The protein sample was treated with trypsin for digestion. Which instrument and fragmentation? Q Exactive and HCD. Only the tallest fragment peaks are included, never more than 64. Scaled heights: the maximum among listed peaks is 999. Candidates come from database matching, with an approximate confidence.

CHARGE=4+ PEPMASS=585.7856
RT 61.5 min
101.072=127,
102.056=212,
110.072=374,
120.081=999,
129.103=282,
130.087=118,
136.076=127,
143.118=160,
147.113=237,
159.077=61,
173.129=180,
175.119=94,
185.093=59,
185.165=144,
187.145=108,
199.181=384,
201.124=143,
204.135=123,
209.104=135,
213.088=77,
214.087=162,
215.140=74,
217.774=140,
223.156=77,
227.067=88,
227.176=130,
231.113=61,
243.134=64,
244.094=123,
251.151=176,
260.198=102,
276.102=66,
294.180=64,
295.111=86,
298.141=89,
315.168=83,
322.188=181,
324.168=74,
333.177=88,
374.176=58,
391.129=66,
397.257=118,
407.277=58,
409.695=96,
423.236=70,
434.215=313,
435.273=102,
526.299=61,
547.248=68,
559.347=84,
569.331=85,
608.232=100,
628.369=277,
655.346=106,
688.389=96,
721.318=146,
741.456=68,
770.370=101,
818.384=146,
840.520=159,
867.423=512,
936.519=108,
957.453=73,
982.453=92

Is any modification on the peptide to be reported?
Yes, list oxidation on M11.

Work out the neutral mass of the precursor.
2339.113 Da, i.e. (m/z − 1.00728) × 4.

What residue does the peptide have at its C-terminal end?
Residue: lysine (K).

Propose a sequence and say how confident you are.
ILAHLTGTEFM(ox)QDPDEEHLK
Assignment confidence: 99%

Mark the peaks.
y1 at 147.113; y2 at 260.198; y3 at 397.257; y4 at 526.299; y5 at 655.346; y6 at 770.370; y7 at 867.423; y7++ at 434.215; y8 at 982.453; b2 at 227.176; b4 at 435.273; b9 at 936.519; y1-H2O at 129.103; y1-NH3 at 130.087; y9-NH3++ at 547.248; a2 at 199.181; a4 at 407.277; internal TG at 159.077; internal DP-CO at 185.093; internal LT-CO at 187.145; internal AH at 209.104; internal DP at 213.088; internal LT at 215.140; internal HL-CO at 223.156; internal QD at 244.094; internal HL at 251.151; internal M(ox)Q at 276.102; internal FM(ox) at 295.111; internal LAH at 322.188; internal M(ox)QD at 391.129; internal AHLT at 423.236; internal PDEEH at 608.232; internal PDEEHL at 721.318; Q immonium at 101.072; E immonium at 102.056; H immonium at 110.072; F immonium at 120.081

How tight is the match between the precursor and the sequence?
Against the calculated m/z of 585.7849, the error is +1.3 ppm.

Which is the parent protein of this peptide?
PDZ and LIM domain protein 7 (PDLIM7, Q9NR12), residues 169 to 188.

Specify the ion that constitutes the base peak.
Identity of m/z 120.081: F immonium - the immonium ion of phenylalanine.